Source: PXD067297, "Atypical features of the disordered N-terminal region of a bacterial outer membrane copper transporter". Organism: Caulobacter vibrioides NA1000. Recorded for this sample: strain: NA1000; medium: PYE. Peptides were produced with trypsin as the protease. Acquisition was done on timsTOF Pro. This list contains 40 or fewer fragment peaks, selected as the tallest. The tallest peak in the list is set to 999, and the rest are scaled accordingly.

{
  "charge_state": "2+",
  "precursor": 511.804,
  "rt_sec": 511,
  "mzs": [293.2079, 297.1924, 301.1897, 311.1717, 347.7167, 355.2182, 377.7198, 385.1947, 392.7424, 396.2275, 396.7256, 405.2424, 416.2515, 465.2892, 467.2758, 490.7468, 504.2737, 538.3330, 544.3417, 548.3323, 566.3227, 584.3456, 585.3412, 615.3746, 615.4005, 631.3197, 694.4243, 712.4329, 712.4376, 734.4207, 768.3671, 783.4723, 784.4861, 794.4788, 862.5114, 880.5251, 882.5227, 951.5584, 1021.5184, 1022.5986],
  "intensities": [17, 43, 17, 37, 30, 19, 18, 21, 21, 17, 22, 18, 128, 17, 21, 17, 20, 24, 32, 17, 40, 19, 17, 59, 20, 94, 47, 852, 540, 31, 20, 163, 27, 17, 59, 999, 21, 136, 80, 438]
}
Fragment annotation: 416.2515: y4, 544.3417: y5 +K, 615.3746: y6 +A, 712.4329: y7 +P, 783.4723: y8 +A, 880.5251: y9 +P, 951.5584: y10 +A, 311.1717: b4, 301.1897: y3-H2O, 694.4243: y7-H2O, 347.7167: y7-H2O++, 862.5114: y9-H2O, 467.2758: y10-H2O++, 1022.5986: parent, 297.1924: int. PAK
Hits:
1) AAPAPAKPATK, probability 0.99
Modified residues: none; Molecular formula: C46H79N13O13; Calculated mass: 1021.5920 Da; Bonds covered: 7 of 10; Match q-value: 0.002; Protein: Stalk-specific protein X (stpX, A0A0H3C927); Precursor neutral mass: 1021.593 Da; Peptide ends: one end was not made by the enzyme; Residues the ladder does not order: P8-K11